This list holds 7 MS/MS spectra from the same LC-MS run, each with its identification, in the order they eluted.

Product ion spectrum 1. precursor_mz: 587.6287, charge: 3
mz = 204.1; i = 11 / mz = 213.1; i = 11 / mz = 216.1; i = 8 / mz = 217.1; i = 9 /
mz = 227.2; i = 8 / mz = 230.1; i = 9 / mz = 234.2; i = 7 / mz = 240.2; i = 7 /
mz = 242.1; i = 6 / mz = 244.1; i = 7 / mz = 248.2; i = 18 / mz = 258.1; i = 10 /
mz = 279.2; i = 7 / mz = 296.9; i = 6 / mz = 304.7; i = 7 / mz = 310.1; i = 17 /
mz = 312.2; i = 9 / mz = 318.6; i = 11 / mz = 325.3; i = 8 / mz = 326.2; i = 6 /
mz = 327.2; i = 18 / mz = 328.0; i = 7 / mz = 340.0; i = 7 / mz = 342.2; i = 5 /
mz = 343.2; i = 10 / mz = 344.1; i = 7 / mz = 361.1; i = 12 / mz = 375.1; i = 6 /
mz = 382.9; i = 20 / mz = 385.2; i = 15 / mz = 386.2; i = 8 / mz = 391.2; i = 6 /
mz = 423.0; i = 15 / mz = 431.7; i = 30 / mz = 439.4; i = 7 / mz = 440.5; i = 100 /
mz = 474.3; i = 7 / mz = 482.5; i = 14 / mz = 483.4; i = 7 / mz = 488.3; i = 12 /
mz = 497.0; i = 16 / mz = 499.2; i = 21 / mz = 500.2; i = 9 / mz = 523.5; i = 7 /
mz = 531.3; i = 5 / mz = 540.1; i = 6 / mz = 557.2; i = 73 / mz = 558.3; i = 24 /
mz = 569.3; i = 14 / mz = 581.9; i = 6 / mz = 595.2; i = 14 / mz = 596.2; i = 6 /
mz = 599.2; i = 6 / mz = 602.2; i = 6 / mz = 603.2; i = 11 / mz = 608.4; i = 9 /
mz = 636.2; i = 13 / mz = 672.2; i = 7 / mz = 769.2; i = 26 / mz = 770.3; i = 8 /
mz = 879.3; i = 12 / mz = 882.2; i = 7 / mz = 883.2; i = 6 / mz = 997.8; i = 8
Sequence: RDLNHQDLPDPVADR [secure]
Annotated peaks:
m/z 361.1: y3
m/z 557.2: y5
m/z 279.2: y5++
m/z 672.2: y6
m/z 769.2: y7
m/z 882.2: y8
m/z 636.2: b5
m/z 318.6: b5++
m/z 382.9: b6++
m/z 879.3: b7
m/z 440.5: b7++
m/z 497.0: b8++
m/z 603.2: b10++
m/z 244.1: a2
m/z 385.2: y7++ or b3
m/z 499.2: b4 or y9++
m/z 558.3: y5 iso1
m/z 770.3: y7 iso1

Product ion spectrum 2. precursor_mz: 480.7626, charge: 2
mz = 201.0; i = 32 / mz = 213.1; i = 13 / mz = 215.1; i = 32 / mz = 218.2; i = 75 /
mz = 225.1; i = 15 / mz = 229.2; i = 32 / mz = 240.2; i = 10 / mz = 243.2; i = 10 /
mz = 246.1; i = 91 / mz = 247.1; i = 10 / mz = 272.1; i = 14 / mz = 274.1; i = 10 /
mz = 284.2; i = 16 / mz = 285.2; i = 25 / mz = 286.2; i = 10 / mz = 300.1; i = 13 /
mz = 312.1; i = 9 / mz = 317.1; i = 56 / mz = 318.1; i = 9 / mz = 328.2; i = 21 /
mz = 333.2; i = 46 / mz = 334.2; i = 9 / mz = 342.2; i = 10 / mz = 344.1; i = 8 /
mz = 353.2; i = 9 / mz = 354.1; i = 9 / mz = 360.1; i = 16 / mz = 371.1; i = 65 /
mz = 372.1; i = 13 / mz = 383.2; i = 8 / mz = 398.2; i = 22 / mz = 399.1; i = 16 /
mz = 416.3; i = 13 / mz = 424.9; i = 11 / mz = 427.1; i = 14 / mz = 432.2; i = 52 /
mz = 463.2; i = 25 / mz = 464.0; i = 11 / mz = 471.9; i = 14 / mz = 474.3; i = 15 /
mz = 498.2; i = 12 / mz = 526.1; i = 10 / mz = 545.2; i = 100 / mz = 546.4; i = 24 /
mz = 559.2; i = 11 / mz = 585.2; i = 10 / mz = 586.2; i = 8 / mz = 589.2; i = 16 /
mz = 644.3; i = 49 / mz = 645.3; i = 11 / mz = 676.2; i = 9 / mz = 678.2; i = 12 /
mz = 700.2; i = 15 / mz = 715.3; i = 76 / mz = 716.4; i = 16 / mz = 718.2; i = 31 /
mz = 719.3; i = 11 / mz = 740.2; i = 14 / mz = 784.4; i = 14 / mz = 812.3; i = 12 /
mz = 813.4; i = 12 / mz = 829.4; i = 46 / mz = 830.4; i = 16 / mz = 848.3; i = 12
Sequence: MNAVIVDAK [secure]
Annotated peaks:
m/z 218.2: y2
m/z 333.2: y3
m/z 432.2: y4
m/z 545.2: y5
m/z 644.3: y6
m/z 715.3: y7
m/z 829.4: y8
m/z 246.1: b2
m/z 317.1: b3
m/z 416.3: b4
m/z 300.1: b3-NH3
m/z 398.2: b4-H2O
m/z 471.9: p-H2O++
m/z 546.4: y5 iso1
m/z 645.3: y6 iso1
m/z 716.4: y7 iso1
m/z 830.4: y8 iso1

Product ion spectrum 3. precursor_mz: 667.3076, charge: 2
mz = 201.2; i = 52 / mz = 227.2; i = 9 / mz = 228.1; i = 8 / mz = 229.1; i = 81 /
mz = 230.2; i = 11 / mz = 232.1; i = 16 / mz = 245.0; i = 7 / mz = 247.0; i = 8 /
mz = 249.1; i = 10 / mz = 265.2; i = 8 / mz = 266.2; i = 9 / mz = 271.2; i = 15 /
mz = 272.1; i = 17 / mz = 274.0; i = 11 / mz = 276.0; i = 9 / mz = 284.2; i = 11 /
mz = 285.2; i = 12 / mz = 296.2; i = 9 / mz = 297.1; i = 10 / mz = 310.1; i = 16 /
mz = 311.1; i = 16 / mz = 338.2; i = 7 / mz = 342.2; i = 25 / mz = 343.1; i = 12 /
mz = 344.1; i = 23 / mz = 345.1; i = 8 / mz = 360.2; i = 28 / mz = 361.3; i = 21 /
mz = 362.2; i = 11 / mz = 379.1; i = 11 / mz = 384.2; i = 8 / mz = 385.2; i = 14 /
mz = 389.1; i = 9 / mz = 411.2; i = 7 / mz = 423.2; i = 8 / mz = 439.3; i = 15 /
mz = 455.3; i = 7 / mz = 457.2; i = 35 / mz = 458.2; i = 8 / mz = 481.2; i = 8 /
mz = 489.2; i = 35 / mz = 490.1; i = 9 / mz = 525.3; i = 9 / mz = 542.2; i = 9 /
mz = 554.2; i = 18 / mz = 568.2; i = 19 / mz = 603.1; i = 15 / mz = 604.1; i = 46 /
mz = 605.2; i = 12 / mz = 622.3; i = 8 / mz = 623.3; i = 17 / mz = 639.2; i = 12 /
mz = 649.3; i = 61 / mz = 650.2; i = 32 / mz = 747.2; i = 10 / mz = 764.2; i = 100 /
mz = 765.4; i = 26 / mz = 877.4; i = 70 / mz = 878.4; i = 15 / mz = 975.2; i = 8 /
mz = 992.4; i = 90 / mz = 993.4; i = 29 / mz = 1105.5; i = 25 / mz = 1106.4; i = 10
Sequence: LDIDLC[+57.0215]DEQGR [secure]
Annotated peaks:
m/z 232.1: y2
m/z 360.2: y3
m/z 489.2: y4
m/z 604.1: y5
m/z 764.2: y6
m/z 877.4: y7
m/z 992.4: y8
m/z 1105.5: y9
m/z 229.1: b2
m/z 342.2: b3
m/z 457.2: b4
m/z 747.2: y6-NH3
m/z 201.2: a2
m/z 439.3: y7++ or b4-H2O
m/z 458.2: b4 iso1
m/z 490.1: y4 iso1
m/z 605.2: y5 iso1
m/z 765.4: y6 iso1
m/z 878.4: y7 iso1
m/z 993.4: y8 iso1
m/z 1106.4: y9 iso1

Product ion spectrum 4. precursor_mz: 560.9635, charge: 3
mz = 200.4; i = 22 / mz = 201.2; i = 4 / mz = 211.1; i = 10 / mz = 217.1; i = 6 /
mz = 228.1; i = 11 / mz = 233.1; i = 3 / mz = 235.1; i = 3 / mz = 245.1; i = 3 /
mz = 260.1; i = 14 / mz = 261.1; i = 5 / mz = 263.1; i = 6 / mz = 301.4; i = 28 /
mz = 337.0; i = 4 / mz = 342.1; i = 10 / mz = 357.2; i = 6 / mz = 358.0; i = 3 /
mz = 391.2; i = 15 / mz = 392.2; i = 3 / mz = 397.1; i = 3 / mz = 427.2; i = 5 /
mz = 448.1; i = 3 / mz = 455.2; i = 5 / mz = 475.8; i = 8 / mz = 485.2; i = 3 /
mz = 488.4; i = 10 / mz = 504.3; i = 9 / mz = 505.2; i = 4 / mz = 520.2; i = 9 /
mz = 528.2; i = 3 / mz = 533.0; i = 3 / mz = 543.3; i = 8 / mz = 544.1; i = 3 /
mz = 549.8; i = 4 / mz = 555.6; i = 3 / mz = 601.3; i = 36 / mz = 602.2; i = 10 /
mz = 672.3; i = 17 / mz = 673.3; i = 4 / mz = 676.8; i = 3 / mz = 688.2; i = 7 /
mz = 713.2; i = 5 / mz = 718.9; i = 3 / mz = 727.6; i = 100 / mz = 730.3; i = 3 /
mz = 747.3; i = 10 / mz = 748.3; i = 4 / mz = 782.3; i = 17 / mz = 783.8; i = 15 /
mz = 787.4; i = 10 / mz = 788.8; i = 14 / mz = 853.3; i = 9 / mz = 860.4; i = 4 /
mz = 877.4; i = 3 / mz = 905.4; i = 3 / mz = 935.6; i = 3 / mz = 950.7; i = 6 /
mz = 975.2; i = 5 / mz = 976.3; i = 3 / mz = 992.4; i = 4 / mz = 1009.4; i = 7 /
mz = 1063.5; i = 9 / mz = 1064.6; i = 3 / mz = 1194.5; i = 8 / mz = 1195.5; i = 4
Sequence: NITRFDFDAPLMLK [secure]
Annotated peaks:
m/z 260.1: y2
m/z 391.2: y3
m/z 504.3: y4
m/z 601.3: y5
m/z 301.4: y5++
m/z 672.3: y6
m/z 787.4: y7
m/z 676.8: y11++
m/z 727.6: y12++
m/z 783.8: y13++
m/z 228.1: b2
m/z 485.2: b4
m/z 747.3: b6
m/z 1009.4: b8
m/z 211.1: b2-NH3
m/z 730.3: b6-NH3
m/z 877.4: b7-NH3
m/z 992.4: b8-NH3
m/z 392.2: y3 iso1
m/z 602.2: y5 iso1
m/z 673.3: y6 iso1
m/z 748.3: b6 iso1

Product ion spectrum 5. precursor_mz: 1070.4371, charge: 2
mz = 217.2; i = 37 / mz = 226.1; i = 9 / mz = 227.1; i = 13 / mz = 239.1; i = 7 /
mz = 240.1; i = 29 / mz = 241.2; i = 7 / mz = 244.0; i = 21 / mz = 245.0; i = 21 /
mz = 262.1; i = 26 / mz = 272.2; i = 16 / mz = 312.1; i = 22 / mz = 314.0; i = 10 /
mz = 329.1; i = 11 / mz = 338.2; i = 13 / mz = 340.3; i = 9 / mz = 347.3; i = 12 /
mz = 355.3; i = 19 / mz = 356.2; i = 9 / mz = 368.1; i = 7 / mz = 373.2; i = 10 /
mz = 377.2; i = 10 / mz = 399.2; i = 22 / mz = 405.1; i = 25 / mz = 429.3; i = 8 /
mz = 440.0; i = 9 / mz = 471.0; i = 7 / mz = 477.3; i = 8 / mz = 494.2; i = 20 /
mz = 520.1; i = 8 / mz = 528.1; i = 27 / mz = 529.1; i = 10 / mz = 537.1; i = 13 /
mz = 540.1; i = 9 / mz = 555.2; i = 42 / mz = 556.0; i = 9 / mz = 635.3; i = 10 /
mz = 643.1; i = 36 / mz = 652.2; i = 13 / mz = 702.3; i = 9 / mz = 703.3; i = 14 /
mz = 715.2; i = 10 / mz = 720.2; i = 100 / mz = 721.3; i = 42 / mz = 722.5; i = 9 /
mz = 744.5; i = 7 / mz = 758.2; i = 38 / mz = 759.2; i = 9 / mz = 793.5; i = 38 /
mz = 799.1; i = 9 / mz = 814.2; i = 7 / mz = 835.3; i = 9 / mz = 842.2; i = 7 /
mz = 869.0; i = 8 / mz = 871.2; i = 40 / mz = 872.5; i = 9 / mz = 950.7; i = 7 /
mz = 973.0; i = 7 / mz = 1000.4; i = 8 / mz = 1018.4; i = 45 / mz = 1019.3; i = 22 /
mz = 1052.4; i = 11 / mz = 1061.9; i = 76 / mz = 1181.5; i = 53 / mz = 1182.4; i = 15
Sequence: [-17.0265]-QAEQDPFC[+57.0215]YFIDDEHSR [secure]
Annotated peaks:
m/z 262.1: y2
m/z 399.2: y3
m/z 528.1: y4
m/z 643.1: y5
m/z 758.2: y6
m/z 871.2: y7
m/z 1018.4: y8
m/z 1181.5: y9
m/z 793.5: y12++
m/z 312.1: b3
m/z 440.0: b4
m/z 555.2: b5
m/z 652.2: b6
m/z 1000.4: y8-H2O
m/z 537.1: b5-H2O
m/z 1061.9: p-H2O++
m/z 529.1: y4 iso1
m/z 556.0: b5 iso1
m/z 759.2: y6 iso1
m/z 1019.3: y8 iso1
m/z 1182.4: y9 iso1

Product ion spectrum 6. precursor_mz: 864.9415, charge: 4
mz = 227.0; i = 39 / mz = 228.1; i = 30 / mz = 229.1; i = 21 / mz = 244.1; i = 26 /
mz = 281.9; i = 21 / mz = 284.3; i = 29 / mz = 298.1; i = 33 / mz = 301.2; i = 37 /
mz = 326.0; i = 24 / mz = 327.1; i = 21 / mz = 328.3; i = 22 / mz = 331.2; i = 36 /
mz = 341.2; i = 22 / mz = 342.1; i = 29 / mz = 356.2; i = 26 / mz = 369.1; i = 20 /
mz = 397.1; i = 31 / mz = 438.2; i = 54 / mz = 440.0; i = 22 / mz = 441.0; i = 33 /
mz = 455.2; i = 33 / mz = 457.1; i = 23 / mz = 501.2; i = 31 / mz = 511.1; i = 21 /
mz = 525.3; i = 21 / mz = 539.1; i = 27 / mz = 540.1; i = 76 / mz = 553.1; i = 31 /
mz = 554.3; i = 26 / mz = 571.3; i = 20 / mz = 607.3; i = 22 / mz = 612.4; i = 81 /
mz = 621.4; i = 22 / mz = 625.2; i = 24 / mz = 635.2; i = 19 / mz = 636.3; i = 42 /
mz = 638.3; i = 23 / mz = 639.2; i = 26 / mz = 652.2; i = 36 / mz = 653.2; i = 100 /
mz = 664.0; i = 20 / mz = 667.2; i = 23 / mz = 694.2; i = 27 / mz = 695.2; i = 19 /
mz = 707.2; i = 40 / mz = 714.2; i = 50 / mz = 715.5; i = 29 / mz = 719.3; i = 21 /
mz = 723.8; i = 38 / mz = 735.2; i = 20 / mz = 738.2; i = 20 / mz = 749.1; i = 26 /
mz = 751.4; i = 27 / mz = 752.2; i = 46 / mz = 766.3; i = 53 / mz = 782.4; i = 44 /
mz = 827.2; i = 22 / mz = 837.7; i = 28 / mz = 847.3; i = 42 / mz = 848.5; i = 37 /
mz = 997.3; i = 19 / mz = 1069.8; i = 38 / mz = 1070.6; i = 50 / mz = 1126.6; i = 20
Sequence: LIAVGDNVVDYYQDQETFYPGGNALNVAVLAK [probable]
Annotated peaks:
m/z 331.2: y3
m/z 501.2: y5
m/z 714.2: y7
m/z 827.2: y8
m/z 1069.8: y11
m/z 1126.6: y12
m/z 612.4: y13++
m/z 227.0: b2
m/z 298.1: b3
m/z 397.1: b4
m/z 782.4: b8

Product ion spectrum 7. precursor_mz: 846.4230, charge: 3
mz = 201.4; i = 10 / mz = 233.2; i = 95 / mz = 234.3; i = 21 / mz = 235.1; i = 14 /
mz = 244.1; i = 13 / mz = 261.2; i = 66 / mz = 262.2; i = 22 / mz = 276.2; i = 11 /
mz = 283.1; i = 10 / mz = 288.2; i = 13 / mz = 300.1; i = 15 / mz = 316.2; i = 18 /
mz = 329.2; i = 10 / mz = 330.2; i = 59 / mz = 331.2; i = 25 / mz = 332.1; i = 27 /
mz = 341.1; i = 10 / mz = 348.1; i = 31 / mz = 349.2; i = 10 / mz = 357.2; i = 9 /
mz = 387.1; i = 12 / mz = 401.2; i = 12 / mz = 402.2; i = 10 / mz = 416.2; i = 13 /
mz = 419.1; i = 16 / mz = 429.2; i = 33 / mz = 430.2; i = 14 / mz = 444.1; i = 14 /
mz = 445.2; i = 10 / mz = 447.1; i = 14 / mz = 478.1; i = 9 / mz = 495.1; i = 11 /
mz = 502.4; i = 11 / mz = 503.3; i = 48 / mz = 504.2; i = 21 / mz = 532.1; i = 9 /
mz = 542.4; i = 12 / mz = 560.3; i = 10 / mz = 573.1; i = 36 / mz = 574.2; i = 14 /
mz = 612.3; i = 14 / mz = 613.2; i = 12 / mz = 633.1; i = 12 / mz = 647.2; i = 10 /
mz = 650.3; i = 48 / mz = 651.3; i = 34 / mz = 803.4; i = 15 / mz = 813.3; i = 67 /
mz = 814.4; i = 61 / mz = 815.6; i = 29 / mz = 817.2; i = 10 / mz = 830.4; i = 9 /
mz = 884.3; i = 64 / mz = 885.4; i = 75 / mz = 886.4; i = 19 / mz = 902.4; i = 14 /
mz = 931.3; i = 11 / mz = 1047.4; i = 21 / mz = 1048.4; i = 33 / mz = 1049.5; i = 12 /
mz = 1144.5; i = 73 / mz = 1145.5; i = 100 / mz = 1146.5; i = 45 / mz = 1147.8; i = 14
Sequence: LFSVLSDQFQNNPYAYFSQLR [secure]
Annotated peaks:
m/z 288.2: y2
m/z 416.2: y3
m/z 503.3: y4
m/z 650.3: y5
m/z 813.3: y6
m/z 884.3: y7
m/z 1047.4: y8
m/z 1144.5: y9
m/z 261.2: b2
m/z 348.1: b3
m/z 447.1: b4
m/z 560.3: b5
m/z 647.2: b6
m/z 429.2: b4-H2O
m/z 233.2: a2
m/z 504.2: y4 iso1

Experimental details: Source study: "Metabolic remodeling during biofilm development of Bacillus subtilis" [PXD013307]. Organism of origin: Bacillus subtilis subsp. subtilis NCIB 3610 = ATCC 6051 = DSM 10. The sample: strain: NCIB 3610; material: pellicle biofilm cells; time: 32 h. Digested with trypsin. Fragmentation | HCD. MS2 resolution: low (0.5 m/z tolerance).